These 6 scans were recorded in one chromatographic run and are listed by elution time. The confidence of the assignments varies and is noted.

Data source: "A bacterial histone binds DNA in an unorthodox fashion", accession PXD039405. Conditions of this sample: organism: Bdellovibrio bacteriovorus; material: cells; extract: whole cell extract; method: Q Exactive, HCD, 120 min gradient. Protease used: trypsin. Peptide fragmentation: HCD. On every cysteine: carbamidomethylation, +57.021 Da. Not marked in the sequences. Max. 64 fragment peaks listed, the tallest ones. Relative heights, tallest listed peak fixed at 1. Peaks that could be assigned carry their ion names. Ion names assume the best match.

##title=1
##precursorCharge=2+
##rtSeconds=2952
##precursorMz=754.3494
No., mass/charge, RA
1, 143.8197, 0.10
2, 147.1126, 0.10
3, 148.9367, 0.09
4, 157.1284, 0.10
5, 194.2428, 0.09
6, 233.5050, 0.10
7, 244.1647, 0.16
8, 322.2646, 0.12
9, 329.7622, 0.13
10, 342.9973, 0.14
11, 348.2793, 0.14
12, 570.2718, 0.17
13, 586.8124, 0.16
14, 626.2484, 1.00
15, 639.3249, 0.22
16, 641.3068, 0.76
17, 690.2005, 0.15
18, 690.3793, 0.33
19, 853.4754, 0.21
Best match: not identified

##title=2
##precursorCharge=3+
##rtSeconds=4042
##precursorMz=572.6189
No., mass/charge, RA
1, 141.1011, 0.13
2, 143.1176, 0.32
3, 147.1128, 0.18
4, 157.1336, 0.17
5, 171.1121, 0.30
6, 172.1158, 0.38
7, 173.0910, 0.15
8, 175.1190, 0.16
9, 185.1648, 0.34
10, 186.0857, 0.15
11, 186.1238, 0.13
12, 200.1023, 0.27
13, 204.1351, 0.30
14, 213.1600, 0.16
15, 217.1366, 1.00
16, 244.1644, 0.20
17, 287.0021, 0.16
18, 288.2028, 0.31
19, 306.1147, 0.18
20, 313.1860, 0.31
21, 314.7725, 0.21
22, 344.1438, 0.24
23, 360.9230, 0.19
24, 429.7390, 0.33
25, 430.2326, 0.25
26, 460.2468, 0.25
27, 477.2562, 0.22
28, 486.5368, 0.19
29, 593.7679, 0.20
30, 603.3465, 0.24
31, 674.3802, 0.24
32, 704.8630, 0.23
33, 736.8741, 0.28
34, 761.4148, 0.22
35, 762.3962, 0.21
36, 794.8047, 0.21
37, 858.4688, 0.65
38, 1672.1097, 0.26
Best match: no peptide assigned

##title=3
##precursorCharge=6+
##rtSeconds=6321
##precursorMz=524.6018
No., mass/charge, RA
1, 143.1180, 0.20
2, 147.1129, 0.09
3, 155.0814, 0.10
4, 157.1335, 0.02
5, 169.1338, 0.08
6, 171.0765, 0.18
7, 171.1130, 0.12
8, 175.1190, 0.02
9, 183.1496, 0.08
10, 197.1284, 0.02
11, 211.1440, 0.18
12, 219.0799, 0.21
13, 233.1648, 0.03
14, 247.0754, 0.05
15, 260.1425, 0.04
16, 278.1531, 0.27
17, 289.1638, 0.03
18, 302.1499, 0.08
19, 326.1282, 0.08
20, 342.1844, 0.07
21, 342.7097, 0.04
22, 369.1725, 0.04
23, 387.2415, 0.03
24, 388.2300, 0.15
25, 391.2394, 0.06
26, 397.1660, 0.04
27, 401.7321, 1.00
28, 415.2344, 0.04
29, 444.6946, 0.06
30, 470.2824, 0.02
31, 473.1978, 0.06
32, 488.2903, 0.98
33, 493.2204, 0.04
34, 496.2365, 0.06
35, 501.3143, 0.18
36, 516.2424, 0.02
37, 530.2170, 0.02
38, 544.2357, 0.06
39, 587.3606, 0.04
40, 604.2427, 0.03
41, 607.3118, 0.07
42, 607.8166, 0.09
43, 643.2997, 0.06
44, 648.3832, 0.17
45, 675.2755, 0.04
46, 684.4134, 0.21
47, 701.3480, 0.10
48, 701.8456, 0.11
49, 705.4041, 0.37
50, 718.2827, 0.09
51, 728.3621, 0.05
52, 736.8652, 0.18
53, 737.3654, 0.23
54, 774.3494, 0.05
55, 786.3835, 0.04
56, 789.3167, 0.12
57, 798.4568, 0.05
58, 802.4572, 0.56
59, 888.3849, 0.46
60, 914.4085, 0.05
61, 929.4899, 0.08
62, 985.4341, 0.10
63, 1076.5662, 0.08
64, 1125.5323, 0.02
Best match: not identified

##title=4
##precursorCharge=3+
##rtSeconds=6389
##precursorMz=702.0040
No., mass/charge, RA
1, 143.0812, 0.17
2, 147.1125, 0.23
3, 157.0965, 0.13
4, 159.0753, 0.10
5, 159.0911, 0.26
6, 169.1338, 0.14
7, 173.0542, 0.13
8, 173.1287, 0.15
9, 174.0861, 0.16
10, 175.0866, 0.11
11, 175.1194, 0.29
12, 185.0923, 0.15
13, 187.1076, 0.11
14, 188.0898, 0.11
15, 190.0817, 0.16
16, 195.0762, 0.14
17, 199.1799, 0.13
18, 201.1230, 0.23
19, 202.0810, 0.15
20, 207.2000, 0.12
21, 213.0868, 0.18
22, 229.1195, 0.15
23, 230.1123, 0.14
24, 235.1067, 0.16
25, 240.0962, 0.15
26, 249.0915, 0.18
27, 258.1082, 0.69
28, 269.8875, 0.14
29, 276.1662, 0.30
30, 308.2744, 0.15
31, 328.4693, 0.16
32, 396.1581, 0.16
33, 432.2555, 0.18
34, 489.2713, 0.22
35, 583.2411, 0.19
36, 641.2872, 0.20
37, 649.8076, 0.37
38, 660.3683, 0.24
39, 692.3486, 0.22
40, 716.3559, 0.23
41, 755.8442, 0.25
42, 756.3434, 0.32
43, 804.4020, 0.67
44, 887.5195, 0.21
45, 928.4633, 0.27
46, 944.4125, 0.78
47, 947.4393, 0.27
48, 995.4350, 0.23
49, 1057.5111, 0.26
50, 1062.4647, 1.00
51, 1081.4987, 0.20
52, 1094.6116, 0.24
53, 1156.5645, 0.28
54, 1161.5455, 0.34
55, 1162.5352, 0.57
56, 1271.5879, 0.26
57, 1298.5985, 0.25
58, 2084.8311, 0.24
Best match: unknown

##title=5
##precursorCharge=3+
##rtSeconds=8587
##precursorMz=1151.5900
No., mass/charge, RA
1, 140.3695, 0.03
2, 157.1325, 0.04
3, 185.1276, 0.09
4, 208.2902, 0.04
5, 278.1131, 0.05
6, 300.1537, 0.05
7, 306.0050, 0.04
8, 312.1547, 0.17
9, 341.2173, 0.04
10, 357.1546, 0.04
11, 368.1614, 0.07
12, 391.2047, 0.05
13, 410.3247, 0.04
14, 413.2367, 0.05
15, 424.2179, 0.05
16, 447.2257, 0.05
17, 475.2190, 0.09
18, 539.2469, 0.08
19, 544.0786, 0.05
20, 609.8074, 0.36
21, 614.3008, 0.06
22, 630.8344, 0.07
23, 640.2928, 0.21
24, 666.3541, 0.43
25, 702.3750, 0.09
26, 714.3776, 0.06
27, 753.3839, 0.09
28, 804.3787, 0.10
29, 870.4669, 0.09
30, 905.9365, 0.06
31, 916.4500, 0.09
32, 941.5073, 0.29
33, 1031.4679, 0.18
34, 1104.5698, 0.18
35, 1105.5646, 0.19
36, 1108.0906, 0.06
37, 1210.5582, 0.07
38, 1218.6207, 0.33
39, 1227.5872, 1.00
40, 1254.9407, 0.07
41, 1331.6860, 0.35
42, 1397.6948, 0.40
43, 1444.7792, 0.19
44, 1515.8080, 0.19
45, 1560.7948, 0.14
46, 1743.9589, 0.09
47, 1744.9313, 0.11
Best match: unidentified

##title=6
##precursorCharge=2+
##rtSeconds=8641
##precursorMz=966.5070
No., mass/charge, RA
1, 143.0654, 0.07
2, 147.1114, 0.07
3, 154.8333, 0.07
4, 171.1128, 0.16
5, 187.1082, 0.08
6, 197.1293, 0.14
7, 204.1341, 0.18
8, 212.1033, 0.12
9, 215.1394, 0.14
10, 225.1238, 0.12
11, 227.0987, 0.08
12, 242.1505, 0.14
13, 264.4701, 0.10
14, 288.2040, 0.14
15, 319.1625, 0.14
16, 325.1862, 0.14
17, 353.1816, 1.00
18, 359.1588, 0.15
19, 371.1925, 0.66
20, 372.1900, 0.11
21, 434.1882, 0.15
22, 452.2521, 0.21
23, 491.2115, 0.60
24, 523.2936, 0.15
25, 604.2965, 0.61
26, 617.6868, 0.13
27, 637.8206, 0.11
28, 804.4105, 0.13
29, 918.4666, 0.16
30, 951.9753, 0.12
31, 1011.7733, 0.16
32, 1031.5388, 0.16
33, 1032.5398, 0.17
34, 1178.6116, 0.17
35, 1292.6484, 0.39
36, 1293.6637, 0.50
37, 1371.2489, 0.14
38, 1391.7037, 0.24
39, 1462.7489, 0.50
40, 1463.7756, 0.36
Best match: unassigned